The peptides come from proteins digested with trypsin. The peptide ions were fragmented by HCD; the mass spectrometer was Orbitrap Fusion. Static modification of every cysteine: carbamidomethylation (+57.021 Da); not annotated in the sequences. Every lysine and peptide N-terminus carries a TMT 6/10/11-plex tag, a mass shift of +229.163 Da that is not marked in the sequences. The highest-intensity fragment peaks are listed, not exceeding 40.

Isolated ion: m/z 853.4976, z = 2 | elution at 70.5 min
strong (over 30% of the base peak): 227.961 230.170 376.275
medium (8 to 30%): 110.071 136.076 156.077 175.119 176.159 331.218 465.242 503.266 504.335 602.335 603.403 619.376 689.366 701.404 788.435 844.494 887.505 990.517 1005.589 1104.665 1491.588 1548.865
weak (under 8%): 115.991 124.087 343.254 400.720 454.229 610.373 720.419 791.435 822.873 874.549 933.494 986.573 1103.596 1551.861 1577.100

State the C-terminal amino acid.
Lysine, i.e. K.

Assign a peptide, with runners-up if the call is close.
1. TVGDVMTGIVQK (almost certain, 99%)

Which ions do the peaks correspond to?
y1 +K = 376.28; y2 +Q = 504.34; y3 +V = 603.40; y6 +TGI = 874.55; y7 +M = 1005.59; y8 +V = 1104.67; b1 +T = 331.22; b4 +VGD = 602.34; b5 +V = 701.40; b7 +MT = 933.49; b8 +G = 990.52; b9 +I = 1103.60; prec-H2O²⁺ = 844.49; intact tag = 230.17

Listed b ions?
b1, b4, b5, b7, b8 and b9.

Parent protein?
Protein mini spindles (msps, Q9VEZ3), residues 85 to 96 (not unique: other genes encoding it, 1).

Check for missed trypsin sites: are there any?
No.

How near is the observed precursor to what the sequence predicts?
The calculated m/z comes out at 853.4998, for an error of -2.5 ppm.